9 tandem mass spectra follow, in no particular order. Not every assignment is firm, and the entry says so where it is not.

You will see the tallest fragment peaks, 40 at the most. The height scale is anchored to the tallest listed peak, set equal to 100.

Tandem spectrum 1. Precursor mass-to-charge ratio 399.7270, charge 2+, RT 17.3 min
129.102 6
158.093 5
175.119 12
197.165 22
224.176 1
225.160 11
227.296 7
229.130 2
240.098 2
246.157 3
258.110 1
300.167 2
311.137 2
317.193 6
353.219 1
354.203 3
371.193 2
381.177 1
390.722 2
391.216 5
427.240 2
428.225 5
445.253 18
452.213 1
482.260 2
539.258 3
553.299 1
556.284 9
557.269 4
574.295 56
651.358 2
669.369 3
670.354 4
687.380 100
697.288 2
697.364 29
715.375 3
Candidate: KIEE[-18.0106]AAR - 85%
Modified residues: dehydration on E4; Elemental formula: C34H59N11O11
Interpreted peaks:
158.093,y1-NH3
175.119,y1
224.176,b2-H2O
225.160,b2-NH3
229.130,y2-NH3
246.157,y2
300.167,y3-NH3
317.193,y3
353.219,b3-H2O
354.203,b3-NH3
390.722,prec-H2O^2+
391.216,prec-NH3^2+
428.225,y4
482.260,b4
539.258,y5-H2O
553.299,b5
557.269,y5
670.354,y6

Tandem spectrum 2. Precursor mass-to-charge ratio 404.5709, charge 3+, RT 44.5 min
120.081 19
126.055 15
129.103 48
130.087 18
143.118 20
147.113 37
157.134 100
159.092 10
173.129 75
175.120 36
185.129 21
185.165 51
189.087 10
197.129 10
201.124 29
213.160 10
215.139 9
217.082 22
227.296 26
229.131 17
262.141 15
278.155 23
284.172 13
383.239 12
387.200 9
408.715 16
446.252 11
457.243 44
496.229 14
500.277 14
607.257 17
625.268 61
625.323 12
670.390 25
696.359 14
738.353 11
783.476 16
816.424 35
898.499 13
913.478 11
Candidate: LVTDLTK[+58.0055]VHK - 75%
Interpreted peaks:
129.103,y1-H2O
130.087,y1-NH3
147.113,y1
185.165,a2
213.160,b2
284.172,y2
383.239,y3
500.277,y8^2+
670.390,y5
783.476,y6
898.499,y7

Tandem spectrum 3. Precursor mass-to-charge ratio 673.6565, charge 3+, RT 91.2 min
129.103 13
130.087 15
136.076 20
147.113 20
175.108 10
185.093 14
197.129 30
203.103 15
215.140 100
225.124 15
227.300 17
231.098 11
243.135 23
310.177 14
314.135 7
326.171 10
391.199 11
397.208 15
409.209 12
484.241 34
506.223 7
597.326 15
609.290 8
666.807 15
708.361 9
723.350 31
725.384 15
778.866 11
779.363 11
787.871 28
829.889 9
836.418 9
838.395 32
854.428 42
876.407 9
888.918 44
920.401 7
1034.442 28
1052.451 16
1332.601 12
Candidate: ELTTEIDNNIEQISSYK, carrying a sodium ion in place of a proton (+21.982 Da) at an undetermined site - 90%
From protein: Keratin, type I cytoskeletal 10 (KRT10, P13645); Taxon: Homo sapiens
Interpreted peaks:
129.103,y1-H2O
130.087,y1-NH3
136.076,imm(Y)
147.113,y1
175.108,internal TT-CO
185.093,internal TT-H2O
203.103,internal TT
215.140,a2
225.124,b2-H2O
231.098,internal TE
243.135,b2
310.177,y2
326.171,b3-H2O
397.208,y3
484.241,y4
597.326,y5
609.290,y10^2+
666.807,y11^2+
708.361,y6-NH3
723.350,y12^2+
725.384,y6
778.866,y13-H2O^2+
779.363,y13-NH3^2+
787.871,y13^2+
829.889,y14-NH3^2+
838.395,y14^2+
876.407,y7
888.918,y15^2+
1332.601,y11

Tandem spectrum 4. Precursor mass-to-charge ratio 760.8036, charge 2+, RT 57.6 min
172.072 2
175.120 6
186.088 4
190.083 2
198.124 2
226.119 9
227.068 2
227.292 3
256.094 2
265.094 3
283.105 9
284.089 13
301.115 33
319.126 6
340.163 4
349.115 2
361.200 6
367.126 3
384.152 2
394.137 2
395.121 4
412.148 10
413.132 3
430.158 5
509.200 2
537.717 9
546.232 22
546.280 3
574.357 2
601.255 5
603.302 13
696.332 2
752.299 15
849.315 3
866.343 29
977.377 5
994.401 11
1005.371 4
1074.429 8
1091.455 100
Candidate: ENGQ[+0.9840]PQNC[+45.9877]GGQWR - 50%; alternatively EN[+0.9840]GQPQNC[+45.9877]GGQWR - 45%
Too few site-determining ions to place the modification firmly.
From protein: Filaggrin-2 (FLG2, Q5D862); Taxon: Homo sapiens
Interpreted peaks for the leading candidate:
172.072,internal NG
175.120,y1
186.088,internal GQ
198.124,internal PQ-CO
226.119,internal PQ
227.068,b2-NH3
283.105,b3-H2O
284.089,b3-NH3
301.115,b3
340.163,internal PQN
361.200,y2
412.148,b4-H2O
413.132,b4-NH3
430.158,b4
509.200,b5-H2O
537.717,y9-NH3^2+
546.232,y9^2+
546.280,y4
603.302,y5
752.299,y6
849.315,y7-NH3
866.343,y7
977.377,y8-NH3
994.401,y8
1074.429,y9-NH3
1091.455,y9

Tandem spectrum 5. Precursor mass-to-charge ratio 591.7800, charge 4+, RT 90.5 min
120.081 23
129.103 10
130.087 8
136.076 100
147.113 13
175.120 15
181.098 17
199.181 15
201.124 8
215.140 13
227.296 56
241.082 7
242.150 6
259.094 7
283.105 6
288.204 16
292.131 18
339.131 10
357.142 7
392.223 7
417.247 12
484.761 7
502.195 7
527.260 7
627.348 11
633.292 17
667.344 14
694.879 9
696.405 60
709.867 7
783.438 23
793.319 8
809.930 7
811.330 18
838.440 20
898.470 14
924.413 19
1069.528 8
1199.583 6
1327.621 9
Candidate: YQPDGSYLIEEGNDSPS[-18.0106]LELR - 85%
Modified residues: dehydration on S17; Elemental formula: C103H154N26O38
Interpreted peaks:
136.076,imm(Y)
175.120,y1
241.082,internal EE-H2O
259.094,internal EE
288.204,y2
292.131,b2
357.142,internal PDGS
392.223,y7^2+
417.247,y3
633.292,internal PDGSYL
696.405,y6
783.438,y7
793.319,b7-H2O
811.330,b7
898.470,y8
924.413,b8
1069.528,y10
1327.621,y12

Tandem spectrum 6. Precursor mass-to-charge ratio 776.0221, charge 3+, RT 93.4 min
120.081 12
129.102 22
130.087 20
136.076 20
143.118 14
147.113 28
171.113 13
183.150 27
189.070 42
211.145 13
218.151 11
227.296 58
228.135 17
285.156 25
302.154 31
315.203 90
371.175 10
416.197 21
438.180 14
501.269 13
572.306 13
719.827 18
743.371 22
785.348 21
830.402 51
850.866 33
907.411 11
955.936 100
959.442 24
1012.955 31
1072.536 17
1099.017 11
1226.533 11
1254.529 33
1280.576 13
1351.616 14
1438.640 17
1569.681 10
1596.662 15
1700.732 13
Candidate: MGINPIMMSAGELESGNAGEPAK and a sodium ion in place of a proton (+21.982 Da), position not fixed by the fragments - 90%
Interpreted peaks:
129.102,y1-H2O
130.087,y1-NH3
143.118,internal GI-CO
147.113,y1
171.113,internal GI
183.150,internal PI-CO
189.070,b2
211.145,internal PI
218.151,y2
228.135,internal IN
285.156,internal GIN
302.154,b3
315.203,y3
416.197,b4
501.269,y5
572.306,y6
719.827,y15^2+
743.371,y8
785.348,y16^2+
830.402,y9
850.866,y17^2+
907.411,y18^2+
955.936,y19^2+
959.442,y10
1012.955,y20^2+
1072.536,y11
1226.533,a12
1254.529,b12
1280.576,y13
1351.616,y14
1438.640,y15
1569.681,y16
1700.732,y17

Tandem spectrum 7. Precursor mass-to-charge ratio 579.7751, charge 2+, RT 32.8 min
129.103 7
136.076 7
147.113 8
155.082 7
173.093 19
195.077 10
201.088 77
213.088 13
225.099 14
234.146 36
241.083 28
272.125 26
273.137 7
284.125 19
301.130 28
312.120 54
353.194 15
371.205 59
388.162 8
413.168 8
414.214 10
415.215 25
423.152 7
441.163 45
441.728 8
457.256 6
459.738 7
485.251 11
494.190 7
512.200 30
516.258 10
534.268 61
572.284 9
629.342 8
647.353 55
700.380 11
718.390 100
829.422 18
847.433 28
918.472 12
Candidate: EE[-18.0106]AEALYHSK - 45%; alternatively E[-18.0106]EAEALYHSK - 45%
Too few site-determining ions to place the modification firmly.
From protein: Keratin, type II cytoskeletal 2 epidermal (KRT2, P35908); Taxon: Homo sapiens
Interpreted peaks for the leading candidate:
129.103,y1-H2O
136.076,imm(Y)
147.113,y1
173.093,internal AE-CO
201.088,internal AE
213.088,a2
225.099,internal HS
234.146,y2
241.083,b2
272.125,internal AEA
273.137,internal YH-CO
284.125,a3
301.130,internal YH
312.120,b3
353.194,y3-H2O
371.205,y3
388.162,internal YHS
413.168,a4
414.214,internal LYH
415.215,y7-H2O^2+
423.152,b4-H2O
441.163,b4
459.738,y8^2+
485.251,internal ALYH
494.190,b5-H2O
512.200,b5
516.258,y4-H2O
534.268,y4
629.342,y5-H2O
647.353,y5
700.380,y6-H2O
718.390,y6
829.422,y7-H2O
847.433,y7
918.472,y8

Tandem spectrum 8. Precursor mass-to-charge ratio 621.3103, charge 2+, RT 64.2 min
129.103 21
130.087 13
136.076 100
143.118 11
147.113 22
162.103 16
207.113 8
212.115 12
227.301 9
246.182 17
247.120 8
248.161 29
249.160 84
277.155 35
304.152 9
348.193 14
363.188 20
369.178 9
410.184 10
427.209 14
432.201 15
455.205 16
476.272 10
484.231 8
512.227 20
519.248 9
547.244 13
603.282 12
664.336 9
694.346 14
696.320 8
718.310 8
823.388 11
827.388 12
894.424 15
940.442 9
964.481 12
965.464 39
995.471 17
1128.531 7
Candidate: LYAAESMLN[+0.9840]TK - 99%
Modified residues: deamidation on N9; Elemental formula: C54H88N12O19S
Interpreted peaks:
129.103,y1-H2O
130.087,y1-NH3
136.076,imm(Y)
147.113,y1
248.161,y2
249.160,a2
277.155,b2
348.193,b3
363.188,y3
476.272,y4
694.346,y6
823.388,y7
894.424,y8
965.464,y9
1128.531,y10

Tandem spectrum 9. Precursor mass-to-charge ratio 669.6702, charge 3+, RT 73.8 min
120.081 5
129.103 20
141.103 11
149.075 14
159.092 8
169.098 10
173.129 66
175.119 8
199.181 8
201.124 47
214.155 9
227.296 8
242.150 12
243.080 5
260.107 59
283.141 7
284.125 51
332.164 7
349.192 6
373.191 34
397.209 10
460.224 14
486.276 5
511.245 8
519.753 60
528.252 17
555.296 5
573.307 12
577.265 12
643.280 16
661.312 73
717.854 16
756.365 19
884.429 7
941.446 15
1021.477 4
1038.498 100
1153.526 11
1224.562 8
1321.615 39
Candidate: TVMQIIPADPGQLDSHER - 99%
Modified residues: none; Elemental formula: C85H139N25O29S
Interpreted peaks:
141.103,internal PA-CO
169.098,internal PA
173.129,a2
175.119,y1
201.124,b2
214.155,internal QI-CO
242.150,internal QI
260.107,internal MQ
283.141,internal PGQ
284.125,internal PAD
332.164,b3
373.191,internal MQI
397.209,internal IPAD
460.224,b4
486.276,internal MQII
519.753,y9^2+
528.252,y4
555.296,b5-H2O
573.307,b5
577.265,y10^2+
643.280,y5
661.312,y12^2+
717.854,y13^2+
756.365,y6
884.429,y7
941.446,y8
1021.477,y9-NH3
1038.498,y9
1153.526,y10
1224.562,y11
1321.615,y12

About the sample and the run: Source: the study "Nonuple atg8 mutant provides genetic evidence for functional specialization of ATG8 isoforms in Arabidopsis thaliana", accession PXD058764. The origin of the sample is Arabidopsis thaliana. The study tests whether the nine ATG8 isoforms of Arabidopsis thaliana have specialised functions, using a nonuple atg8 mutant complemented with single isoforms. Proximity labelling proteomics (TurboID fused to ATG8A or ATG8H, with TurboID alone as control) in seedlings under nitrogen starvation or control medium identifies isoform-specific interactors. Recorded for this sample: strain: Col-0; material: seedlings, 7-day-old; extract: streptavidin pull-down of biotinylated proteins, on-bead trypsin digest. Proteins were digested with trypsin. Spectra were acquired by HCD fragmentation; the instrument was Orbitrap Exploris 480.